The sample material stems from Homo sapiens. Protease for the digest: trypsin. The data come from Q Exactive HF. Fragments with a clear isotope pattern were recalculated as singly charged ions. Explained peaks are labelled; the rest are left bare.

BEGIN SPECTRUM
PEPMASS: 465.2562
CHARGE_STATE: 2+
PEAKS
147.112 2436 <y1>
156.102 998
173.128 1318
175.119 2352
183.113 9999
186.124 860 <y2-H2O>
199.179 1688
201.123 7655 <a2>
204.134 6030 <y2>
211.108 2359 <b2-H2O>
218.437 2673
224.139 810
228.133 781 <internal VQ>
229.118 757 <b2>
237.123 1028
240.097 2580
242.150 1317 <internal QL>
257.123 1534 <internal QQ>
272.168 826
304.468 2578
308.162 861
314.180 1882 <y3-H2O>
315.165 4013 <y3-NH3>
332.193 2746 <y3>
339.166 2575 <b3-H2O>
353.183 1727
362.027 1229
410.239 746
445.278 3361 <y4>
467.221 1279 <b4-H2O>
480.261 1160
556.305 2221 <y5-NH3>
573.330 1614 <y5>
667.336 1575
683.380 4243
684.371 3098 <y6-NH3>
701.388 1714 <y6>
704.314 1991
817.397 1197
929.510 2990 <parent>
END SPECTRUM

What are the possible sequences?
EVQQLQGK, probability 0.99

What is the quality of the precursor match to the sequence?
Theoretical m/z 465.2562; mass error +0.1 ppm.

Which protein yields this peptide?
Ribosome-binding protein 1 (RRBP1, Q9P2E9), residues 772 to 779.

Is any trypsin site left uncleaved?
No missed sites.

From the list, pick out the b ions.
b2.